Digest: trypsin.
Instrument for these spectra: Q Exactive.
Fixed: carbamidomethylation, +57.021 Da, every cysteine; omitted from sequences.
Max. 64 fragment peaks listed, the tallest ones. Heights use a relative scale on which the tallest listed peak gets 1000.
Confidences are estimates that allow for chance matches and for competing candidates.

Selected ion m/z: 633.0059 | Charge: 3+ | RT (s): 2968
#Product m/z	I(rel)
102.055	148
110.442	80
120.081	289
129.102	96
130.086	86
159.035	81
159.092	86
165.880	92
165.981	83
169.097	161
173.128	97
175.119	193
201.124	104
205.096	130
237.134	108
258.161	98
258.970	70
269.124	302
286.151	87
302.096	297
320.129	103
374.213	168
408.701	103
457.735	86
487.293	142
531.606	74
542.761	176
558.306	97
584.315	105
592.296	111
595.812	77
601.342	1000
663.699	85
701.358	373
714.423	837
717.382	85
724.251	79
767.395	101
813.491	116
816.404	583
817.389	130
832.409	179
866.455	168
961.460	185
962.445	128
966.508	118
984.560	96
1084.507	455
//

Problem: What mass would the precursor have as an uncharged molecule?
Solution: Taking the proton mass 1.00728 off the m/z and then multiplying by 3 gives 1895.996 Da.

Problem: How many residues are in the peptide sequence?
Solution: It contains 17 residues.

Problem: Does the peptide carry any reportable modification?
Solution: No, none.

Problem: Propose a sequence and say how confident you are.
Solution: VHIHAEEPGNVLNLAQR, probability 99%

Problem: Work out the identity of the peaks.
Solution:
y_1	175.119
y_3	374.213
y_4	487.293
y_5	601.342
y_6	714.423
y_7	813.491
y_9	984.560
b_2	237.134
b_5	558.306
b_7	816.404
b_7 2+	408.701
b_10	1084.507
b_10 2+	542.761
b_11 2+	592.296
y_2-NH3	286.151
y_5-NH3	584.315
PGN internal	269.124
Imm-E	102.055